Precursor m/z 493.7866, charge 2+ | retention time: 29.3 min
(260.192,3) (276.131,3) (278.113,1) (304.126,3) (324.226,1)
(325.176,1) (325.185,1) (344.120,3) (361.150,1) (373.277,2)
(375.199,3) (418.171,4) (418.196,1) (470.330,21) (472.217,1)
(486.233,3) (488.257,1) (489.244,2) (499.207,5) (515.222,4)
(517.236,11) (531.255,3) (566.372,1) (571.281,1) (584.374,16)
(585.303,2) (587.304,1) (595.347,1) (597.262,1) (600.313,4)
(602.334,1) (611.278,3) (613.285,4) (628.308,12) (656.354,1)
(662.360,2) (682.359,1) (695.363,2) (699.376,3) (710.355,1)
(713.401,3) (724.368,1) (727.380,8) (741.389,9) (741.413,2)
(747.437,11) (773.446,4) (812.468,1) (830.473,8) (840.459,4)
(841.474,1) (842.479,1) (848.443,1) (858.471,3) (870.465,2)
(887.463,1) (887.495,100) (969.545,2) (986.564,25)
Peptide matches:
#1 VGT[Dehydrated]YNPLLK: 90%
PTMs: dehydration on T3; Chemical formula: C47H75N11O12; Precursor mass error: -1.0 ppm; Precursor neutral mass: 985.559 Da; Order not fixed by the main ion series: none
What each peak is: 260.192 (y2); 278.113 (int YN); 304.126 (int GT[Dehydrated]Y); 324.226 (int PLL); 325.185 (int NPL); 361.150 (int T[Dehydrated]YN); 373.277 (y3); 418.171 (int GT[Dehydrated]YN); 470.330 (y4); 489.244 (a5); 517.236 (b5); 584.374 (y5); 597.262 (b6-NH3); 699.376 (a7); 710.355 (b7-NH3); 727.380 (b7); 747.437 (y6); 812.468 (y7-H2O); 830.473 (y7); 840.459 (b8); 870.465 (y8-NH3); 887.495 (y8); 986.564 (precursor)

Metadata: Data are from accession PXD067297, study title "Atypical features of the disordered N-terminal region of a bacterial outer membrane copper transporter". The sample was obtained from Caulobacter vibrioides NA1000. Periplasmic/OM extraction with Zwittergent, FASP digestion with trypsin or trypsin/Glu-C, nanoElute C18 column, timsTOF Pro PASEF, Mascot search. Sample details: strain: NA1000; medium: PYE. Digest: trypsin. The peptides were measured on timsTOF Pro.